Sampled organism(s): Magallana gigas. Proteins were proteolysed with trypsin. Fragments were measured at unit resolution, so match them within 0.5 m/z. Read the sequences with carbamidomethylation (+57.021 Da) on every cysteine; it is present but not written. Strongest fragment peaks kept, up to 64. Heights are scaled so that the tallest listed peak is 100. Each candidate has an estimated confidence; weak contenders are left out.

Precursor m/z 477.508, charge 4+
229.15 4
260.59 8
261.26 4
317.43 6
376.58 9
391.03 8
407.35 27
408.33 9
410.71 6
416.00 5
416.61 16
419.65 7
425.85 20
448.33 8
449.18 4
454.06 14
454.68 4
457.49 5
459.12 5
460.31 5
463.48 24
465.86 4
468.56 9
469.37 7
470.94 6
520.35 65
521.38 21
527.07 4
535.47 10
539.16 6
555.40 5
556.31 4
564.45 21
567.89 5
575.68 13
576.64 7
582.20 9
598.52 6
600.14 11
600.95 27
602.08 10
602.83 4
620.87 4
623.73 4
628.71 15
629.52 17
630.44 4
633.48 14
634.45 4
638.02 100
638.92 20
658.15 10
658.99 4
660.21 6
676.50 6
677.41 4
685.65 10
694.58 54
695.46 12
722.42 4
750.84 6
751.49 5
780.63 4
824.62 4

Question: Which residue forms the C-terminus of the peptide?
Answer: Lysine [K].

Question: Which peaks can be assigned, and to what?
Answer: [(407.35, "y(3)"), (520.35, "y(4)"), (633.48, "y(5)"), (780.63, "y(6)"), (564.45, "b(10)++"), (638.02, "b(11)++"), (425.85, "b(11)+++"), (694.58, "b(12)++"), (463.48, "b(12)+++"), (824.62, "b(14)++"), (408.33, "y(3) M+1"), (521.38, "y(4) M+1"), (634.45, "y(5) M+1")]

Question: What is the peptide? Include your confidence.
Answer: YEHSANKPAEFLLFLK
Chance of being right: 99%

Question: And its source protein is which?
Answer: B box-type domain-containing protein (A0A8W8MF18), residues 207 to 222; number of other genes with the same peptide: 4.